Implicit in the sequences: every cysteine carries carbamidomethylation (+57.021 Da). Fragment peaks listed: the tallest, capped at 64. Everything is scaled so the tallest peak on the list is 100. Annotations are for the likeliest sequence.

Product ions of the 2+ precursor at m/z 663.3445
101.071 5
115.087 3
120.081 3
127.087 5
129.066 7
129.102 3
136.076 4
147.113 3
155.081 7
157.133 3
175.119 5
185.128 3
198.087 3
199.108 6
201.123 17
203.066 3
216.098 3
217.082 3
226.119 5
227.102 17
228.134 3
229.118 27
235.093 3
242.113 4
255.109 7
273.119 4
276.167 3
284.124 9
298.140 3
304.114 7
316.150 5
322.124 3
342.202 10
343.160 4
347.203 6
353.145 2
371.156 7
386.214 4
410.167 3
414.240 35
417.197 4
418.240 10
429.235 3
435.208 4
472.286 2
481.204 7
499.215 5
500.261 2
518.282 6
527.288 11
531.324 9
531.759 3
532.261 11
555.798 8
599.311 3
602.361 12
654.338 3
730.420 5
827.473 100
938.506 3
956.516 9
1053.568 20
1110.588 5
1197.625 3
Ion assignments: 101.071 [a2], 127.087 [int GP-CO], 129.066 [b2], 155.081 [int GP], 157.133 [int AL-CO], 175.119 [y1], 185.128 [int AL], 198.087 [b3-H2O], 199.108 [int PE-CO], 216.098 [b3], 226.119 [int PQ], 227.102 [int PE], 242.113 [int SGP], 255.109 [b4-H2O], 273.119 [b4], 276.167 [y2], 284.124 [int GPE], 347.203 [y3], 371.156 [int SGPE], 414.240 [y8^2+], 418.240 [y4], 481.204 [b6-H2O], 499.215 [b6], 518.282 [y10-H2O^2+], 527.288 [y10^2+], 531.324 [y5], 555.798 [y11^2+], 599.311 [y12^2+], 602.361 [y6], 654.338 [parent-H2O^2+], 730.420 [y7], 827.473 [y8], 938.506 [y9-H2O], 956.516 [y9], 1053.568 [y10], 1110.588 [y11], 1197.625 [y12]
Putative IDs:
#1 GASGPEPQALAATR - 99%
Mods: none; Mass error: +0.7 ppm; From protein: Maestro heat-like repeat-containing protein family member 6 (MROH6, A6NGR9); Taxon: Homo sapiens

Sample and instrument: Organism of origin: Homo sapiens. Experimental condition: material: saliva; clinical group: healthy; fraction: 8. Enzyme used for proteolysis: trypsin. The technique used to fragment the peptides was HCD.